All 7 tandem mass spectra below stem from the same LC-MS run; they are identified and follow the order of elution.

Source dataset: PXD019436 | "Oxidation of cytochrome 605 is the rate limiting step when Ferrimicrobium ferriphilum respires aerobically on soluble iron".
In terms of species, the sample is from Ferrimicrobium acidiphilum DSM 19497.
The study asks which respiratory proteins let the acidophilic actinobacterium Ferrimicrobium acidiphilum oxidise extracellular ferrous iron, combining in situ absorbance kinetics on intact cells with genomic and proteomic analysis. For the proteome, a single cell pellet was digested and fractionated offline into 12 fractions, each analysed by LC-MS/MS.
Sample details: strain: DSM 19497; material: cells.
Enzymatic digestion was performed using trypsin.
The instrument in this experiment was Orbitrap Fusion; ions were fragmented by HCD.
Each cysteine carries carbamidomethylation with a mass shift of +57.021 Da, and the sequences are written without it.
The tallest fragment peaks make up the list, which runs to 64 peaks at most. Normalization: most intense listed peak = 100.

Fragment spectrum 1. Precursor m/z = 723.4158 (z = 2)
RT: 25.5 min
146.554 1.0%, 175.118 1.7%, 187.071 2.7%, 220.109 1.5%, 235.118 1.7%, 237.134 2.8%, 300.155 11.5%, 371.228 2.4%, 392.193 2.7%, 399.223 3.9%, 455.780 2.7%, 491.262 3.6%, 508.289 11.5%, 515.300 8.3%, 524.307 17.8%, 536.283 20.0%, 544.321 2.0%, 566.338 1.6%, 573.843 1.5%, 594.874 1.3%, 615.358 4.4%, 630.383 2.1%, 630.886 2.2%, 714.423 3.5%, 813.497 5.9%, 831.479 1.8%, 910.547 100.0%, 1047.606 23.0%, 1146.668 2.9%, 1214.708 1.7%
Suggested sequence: GEIVHPVVAQAIGR (0.99)
Calculated monoisotopic mass: 1444.8150 Da
Matched intensity: 91%
Protein: Alanine dehydrogenase 1 (ald, A0A0D8FYF4)
Precursor neutral mass: 1444.817 Da
Order taken from the database: G1-E2, Q10-G13
Annotated peaks: y(1) (175.118) | y(5) (544.321) | y(6) (615.358) | y(7) (714.423) | y(8) (813.497) | y(9) (910.547) | y(9)²⁺ (455.780) | y(10) (1047.606) | y(10)²⁺ (524.307) | y(11) (1146.668) | y(11)²⁺ (573.843) | y(12)²⁺ (630.383) | b(2) (187.071) | b(3) (300.155) | b(4) (399.223) | b(5) (536.283) | b(8) (831.479) | a(4) (371.228) | a(5) (508.289) | internal HP (235.118) | internal VH (237.134) | y(12)²⁺+i (630.886)

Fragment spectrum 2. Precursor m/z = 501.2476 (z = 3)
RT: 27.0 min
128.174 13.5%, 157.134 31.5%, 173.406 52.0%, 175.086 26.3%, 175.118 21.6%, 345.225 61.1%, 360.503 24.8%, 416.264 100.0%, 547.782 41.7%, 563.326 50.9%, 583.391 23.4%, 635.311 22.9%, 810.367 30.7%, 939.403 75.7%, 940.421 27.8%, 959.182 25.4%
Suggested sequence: ALEHTEEEFAAVR (0.90)
Calculated monoisotopic mass: 1500.7209 Da
Matched intensity: 59%
Protein: Ribosome-recycling factor (frr, A0A0D8FWE9)
Precursor neutral mass: 1500.721 Da
Order taken from the database: A1-E7, A11-V12
Annotated peaks: y(1) (175.118) | y(3) (345.225) | y(4) (416.264) | y(5) (563.326) | b(7) (810.367) | b(8) (939.403) | a(2) (157.134)

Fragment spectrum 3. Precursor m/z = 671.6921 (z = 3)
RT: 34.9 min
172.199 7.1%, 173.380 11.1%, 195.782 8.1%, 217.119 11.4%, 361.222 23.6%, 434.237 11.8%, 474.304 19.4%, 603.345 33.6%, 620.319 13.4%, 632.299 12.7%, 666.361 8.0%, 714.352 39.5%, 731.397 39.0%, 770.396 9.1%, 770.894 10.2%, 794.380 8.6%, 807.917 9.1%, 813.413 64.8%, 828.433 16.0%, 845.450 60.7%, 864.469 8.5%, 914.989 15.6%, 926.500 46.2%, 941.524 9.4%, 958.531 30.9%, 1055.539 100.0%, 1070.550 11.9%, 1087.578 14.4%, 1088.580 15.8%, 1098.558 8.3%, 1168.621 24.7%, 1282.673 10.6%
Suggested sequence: VDRVEDVLELNQEISVR (0.99)
Calculated monoisotopic mass: 2012.0538 Da
Matched intensity: 81%
Protein: Polyribonucleotide nucleotidyltransferase (pnp, A0A0D8FYI0)
Precursor neutral mass: 2012.054 Da
Order taken from the database: V1-D6, S15-R17
Annotated peaks: y(3) (361.222) | y(4) (474.304) | y(5) (603.345) | y(6) (731.397) | y(7) (845.450) | y(8) (958.531) | y(9) (1087.578) | b(6) (714.352) | b(7) (813.413) | b(8) (926.500) | b(9) (1055.539) | b(10) (1168.621) | b(11) (1282.673) | b(13)²⁺ (770.396) | y(7)-NH3 (828.433) | y(8)-NH3 (941.524) | y(9)-NH3 (1070.550) | b(13)²⁺+i (770.894) | y(9)+i (1088.580)

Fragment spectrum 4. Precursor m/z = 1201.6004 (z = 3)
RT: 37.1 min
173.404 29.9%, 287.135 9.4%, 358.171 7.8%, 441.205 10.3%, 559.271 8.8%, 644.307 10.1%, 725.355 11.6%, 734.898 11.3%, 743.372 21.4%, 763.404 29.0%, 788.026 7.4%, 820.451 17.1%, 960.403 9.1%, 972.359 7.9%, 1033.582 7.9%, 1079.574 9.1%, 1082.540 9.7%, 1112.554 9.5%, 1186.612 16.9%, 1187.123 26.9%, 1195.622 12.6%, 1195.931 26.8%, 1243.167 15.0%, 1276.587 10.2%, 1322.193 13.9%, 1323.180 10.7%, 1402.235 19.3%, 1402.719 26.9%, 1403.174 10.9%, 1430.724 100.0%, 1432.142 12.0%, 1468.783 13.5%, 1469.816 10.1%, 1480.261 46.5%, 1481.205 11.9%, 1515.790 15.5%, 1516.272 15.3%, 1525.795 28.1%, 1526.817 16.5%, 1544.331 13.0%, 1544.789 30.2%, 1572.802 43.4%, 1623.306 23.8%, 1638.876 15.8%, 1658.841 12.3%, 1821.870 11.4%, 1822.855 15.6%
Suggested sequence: ASQATGGAVGCGTISQYQQVLGPNYTHAVETLPVK (0.90)
Calculated monoisotopic mass: 3601.7835 Da
Matched intensity: 65%
Protein: Foldase protein PrsA (prsA, A0A0D8FUV8)
Precursor neutral mass: 3601.779 Da
Order taken from the database: A1-Q3, G12-T13, S15-V20, P23-K35
Annotated peaks: y(13) (1468.783) | y(13)²⁺ (734.898) | y(14) (1525.795) | y(14)²⁺ (763.404) | y(15) (1638.876) | y(21)²⁺ (1186.612) | y(22)²⁺ (1243.167) | y(24)²⁺ (1322.193) | y(25)²⁺ (1402.235) | y(26)²⁺ (1430.724) | y(27)²⁺ (1480.261) | y(28)²⁺ (1515.790) | y(30)²⁺ (1572.802) | y(31)²⁺ (1623.306) | y(32)²⁺ (1658.841) | b(3) (287.135) | b(4) (358.171) | b(8) (644.307) | b(9) (743.372) | b(11) (960.403) | b(5)-H2O (441.205) | b(9)-H2O (725.355) | p-H2O³⁺ (1195.622) | p-NH3³⁺ (1195.931) | y(21)²⁺+i (1187.123)

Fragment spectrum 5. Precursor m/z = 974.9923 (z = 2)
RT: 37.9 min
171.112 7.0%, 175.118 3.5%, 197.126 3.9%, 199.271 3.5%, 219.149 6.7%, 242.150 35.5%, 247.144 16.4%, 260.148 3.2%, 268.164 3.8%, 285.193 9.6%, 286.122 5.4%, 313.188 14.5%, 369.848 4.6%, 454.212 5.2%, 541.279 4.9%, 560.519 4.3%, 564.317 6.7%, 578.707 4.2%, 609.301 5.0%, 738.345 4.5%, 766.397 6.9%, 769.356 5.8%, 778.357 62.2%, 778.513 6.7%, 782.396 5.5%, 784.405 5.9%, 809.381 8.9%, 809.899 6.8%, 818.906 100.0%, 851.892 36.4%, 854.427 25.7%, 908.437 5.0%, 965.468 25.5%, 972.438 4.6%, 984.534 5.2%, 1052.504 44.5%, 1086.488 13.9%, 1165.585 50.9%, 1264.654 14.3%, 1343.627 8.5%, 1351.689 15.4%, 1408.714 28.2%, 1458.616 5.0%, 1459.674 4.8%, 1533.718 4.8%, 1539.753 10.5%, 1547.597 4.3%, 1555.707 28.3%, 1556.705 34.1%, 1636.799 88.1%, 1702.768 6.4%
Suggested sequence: GLAAPMGSVLSGSQEFIER (0.99)
Calculated monoisotopic mass: 1947.9724 Da
Matched intensity: 63%
Protein: L-allo-threonine aldolase (ltaA, A0A0D8FWA9)
Precursor neutral mass: 1947.970 Da
Order taken from the database: G1-L2, S13-E15, F16-E18
Annotated peaks: y(1) (175.118) | y(4) (564.317) | y(7) (908.437) | y(8) (965.468) | y(9) (1052.504) | y(10) (1165.585) | y(11) (1264.654) | y(12) (1351.689) | y(13) (1408.714) | y(14) (1539.753) | y(15) (1636.799) | y(15)²⁺ (818.906) | y(16)²⁺ (854.427) | b(2) (171.112) | b(3) (242.150) | b(4) (313.188) | b(6) (541.279) | b(9) (784.405) | b(11) (984.534) | y(15)-H2O²⁺ (809.899) | b(9)-H2O (766.397) | a(4) (285.193) | internal PMG (286.122)

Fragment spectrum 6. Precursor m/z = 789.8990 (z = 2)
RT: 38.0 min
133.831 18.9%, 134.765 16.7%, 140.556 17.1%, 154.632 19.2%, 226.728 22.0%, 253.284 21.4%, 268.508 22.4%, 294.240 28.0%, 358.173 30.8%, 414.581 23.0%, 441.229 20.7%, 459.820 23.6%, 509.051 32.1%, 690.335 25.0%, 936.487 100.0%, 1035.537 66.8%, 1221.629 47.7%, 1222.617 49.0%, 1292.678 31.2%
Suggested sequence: SAQAWVFVGELSER (0.90)
Calculated monoisotopic mass: 1577.7838 Da
Matched intensity: 49%
Protein: SPBc2 prophage-derived glycosyltransferase SunS (sunS1, A0A0D8FWE2)
Precursor neutral mass: 1577.783 Da
Order taken from the database: S1-Q3, F7-V8, G9-R14
Annotated peaks: y(6) (690.335) | y(8) (936.487) | y(9) (1035.537) | y(10) (1221.629) | y(11) (1292.678) | b(4) (358.173)

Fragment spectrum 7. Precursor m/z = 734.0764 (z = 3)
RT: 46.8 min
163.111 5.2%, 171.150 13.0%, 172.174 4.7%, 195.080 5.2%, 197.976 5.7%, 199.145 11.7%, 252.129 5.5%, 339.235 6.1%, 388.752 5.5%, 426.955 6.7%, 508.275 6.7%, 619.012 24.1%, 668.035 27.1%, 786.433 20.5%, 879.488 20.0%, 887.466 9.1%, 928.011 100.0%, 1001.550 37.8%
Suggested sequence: VVFPSVAAAMIVKDEVANIAR (0.90)
Calculated monoisotopic mass: 2199.2086 Da
Matched intensity: 86%
Protein: SPBc2 prophage-derived glycosyltransferase SunS (sunS1, A0A0D8FWE2)
Precursor neutral mass: 2199.207 Da
Order taken from the database: S5-V6, A7-V12, D14-R21
Annotated peaks: y(8) (887.466) | y(9)²⁺ (508.275) | y(15)²⁺ (786.433) | y(17)²⁺ (879.488) | y(18)²⁺ (928.011) | y(18)³⁺ (619.012) | y(19)²⁺ (1001.550) | y(19)³⁺ (668.035) | b(2) (199.145) | a(2) (171.150)